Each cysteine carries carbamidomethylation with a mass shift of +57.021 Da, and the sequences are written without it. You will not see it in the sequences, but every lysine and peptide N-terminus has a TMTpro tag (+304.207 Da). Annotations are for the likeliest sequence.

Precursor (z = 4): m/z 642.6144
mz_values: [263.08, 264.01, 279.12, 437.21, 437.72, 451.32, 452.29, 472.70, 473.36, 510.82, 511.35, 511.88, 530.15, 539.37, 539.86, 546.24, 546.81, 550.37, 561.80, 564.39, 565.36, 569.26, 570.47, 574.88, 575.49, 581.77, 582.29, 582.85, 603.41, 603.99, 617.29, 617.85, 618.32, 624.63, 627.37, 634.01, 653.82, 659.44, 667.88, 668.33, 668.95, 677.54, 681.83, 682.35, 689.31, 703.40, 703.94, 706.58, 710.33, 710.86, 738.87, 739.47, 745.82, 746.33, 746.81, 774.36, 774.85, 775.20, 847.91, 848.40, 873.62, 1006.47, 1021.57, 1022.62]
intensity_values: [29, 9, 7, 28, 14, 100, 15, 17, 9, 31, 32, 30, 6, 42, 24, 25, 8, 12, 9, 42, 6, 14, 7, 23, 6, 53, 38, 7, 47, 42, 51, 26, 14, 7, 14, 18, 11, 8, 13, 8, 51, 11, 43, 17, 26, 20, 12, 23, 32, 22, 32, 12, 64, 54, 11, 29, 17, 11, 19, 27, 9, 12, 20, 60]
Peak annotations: 451.32 [y1], 452.29 [y1 isotope], 510.82 [y6^2], 539.37 [y7^2], 564.39 [y2], 565.36 [y2 isotope], 574.88 [y8^2], 603.41 [y9^2], 617.29 [b10^2], 667.88 [y10^2], 677.54 [y3], 681.83 [b11^2], 703.40 [b4 or y11^2], 710.33 [b12^2], 738.87 [y12^2], 745.82 [b13^2], 774.85 [b14^2], 847.91 [b15^2 or y14^2], 873.62 [y5]
Leading candidate: DPADVAAFAAEGAGFPVILK
Confidence: secure
Mods: only the fixed ones
Formula: C107[13C]14H189N23[15N]4O33
Precursor error: -0.3 ppm
Share of listed intensity explained: 40%
Backbone bonds with an ion: 10 of 19
Source protein: N5-carboxyaminoimidazole ribonucleotide synthase (purK, A0A291Q8W7)
Location: 145-164
Taxon: Streptomyces formicae
Neutral mass: 2566.428 Da
Order taken from the database: D1-F8, P16-V17

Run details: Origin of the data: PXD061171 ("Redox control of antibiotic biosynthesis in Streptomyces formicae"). Sample source (organism): Streptomyces formicae. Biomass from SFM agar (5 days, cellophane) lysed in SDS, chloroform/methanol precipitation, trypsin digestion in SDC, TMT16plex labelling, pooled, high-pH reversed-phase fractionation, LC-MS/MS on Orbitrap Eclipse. Sample details: material: whole-cell biomass; medium: SFM agar; time: 5 days growth. Proteins were digested with trypsin. Tandem mass spectra were obtained on Orbitrap Eclipse by means of CID fragmentation. The fragment scans are low resolution (about ±0.5 m/z).